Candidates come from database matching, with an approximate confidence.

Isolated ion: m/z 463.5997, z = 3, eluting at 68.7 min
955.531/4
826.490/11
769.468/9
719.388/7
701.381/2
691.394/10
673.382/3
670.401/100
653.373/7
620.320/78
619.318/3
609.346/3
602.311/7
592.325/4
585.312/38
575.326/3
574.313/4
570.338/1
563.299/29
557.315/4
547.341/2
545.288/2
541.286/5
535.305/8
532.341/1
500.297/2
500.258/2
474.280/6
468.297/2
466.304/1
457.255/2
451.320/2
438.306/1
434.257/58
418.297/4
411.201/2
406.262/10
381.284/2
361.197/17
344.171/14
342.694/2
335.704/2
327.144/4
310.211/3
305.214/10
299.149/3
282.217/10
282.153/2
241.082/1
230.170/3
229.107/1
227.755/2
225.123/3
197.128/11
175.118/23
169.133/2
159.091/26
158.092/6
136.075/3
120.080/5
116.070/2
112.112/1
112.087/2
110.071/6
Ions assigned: {"670.401": "y5", "620.320": "b3", "434.257": "b1", "563.299": "b2", "159.091": "imm(W)", "175.118": "y1", "361.197": "y2", "344.171": "y2-NH3", "826.490": "y7", "197.128": "LT(-h2o) internal", "691.394": "a4", "305.214": "tag ion", "406.262": "a1", "769.468": "y6", "535.305": "a2", "719.388": "b4", "653.373": "y5-NH3", "602.311": "b3-H2O", "158.092": "y1-NH3", "474.280": "y3", "592.325": "a3", "557.315": "y4", "955.531": "y8", "310.211": "LT(-h2o)L internal", "169.133": "LT(-h2o)-CO internal", "335.704": "y5++", "112.087": "imm(R-NH3)", "545.288": "b2-H2O", "701.381": "b4-H2O", "457.255": "y3-NH3"}
Sequence: (tmtpro)-EEGVLT(-h2o)LWR, probability 75% / something unlisted, probability 25%
Precursor neutral mass: 1387.777 Da

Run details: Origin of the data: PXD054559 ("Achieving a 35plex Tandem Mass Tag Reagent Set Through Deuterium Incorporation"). The sample analysed here came from Homo sapiens. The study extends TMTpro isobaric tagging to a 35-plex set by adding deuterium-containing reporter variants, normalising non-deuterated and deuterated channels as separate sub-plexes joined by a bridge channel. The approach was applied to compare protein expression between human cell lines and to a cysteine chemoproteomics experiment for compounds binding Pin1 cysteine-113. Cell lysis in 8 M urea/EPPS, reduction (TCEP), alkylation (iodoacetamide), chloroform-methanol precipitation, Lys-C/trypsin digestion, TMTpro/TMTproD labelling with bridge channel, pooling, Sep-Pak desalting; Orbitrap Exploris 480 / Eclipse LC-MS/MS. The digesting enzyme was trypsin. Fragmentation used: HCD.